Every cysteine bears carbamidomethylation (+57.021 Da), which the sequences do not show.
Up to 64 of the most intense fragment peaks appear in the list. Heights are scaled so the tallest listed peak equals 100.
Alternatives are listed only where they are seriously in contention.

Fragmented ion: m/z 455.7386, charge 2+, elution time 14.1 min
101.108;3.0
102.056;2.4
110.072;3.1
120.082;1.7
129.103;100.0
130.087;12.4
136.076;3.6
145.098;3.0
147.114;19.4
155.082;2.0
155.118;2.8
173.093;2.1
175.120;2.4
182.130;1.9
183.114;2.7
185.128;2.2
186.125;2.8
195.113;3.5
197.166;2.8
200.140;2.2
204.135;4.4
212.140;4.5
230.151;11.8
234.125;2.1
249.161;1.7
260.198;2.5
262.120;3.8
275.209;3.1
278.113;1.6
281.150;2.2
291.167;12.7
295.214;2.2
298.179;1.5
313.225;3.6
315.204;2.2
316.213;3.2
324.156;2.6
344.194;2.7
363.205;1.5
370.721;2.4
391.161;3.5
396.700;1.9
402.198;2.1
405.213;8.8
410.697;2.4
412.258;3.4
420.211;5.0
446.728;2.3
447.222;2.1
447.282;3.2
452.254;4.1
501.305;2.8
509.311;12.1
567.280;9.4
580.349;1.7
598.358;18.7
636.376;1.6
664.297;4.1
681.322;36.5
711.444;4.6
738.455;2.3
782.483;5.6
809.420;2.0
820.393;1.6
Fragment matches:
- 147.114: y1 +K
- 204.135: y2 +G
- 291.167: y3 +S
- 420.211: y4 +E
- 567.280: y5 +F
- 681.322: y6 +N
- 809.420: y7 +K
- 405.213: y7++
- 230.151: b2 +TK
- 344.194: b3 +N
- 129.103: y1-H2O
- 130.087: y1-NH3
- 186.125: y2-H2O
- 402.198: y4-H2O
- 664.297: y6-NH3
- 396.700: y7-NH3++
- 212.140: b2-H2O
- 446.728: precursor-H2O++
- 447.222: precursor-NH3++
- 391.161: int NFE
- 101.108: K immonium
- 102.056: E immonium
- 120.082: F immonium
Possible identities:
* TKNFESGK (very strong)
Monoisotopic mass: 909.4556 Da
Precursor error: +7.7 ppm
Backbone bonds with an ion: 7 of 7
Source protein: Synaptosomal-associated protein 23 (SNAP23, O00161)
Location: 90-97
Stretches of unproven order: none

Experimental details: The origin of the sample is Homo sapiens. Conditions of this sample: material: cell line; strain: TYKNU. Proteins were digested with trypsin. Which fragmentation method? HCD.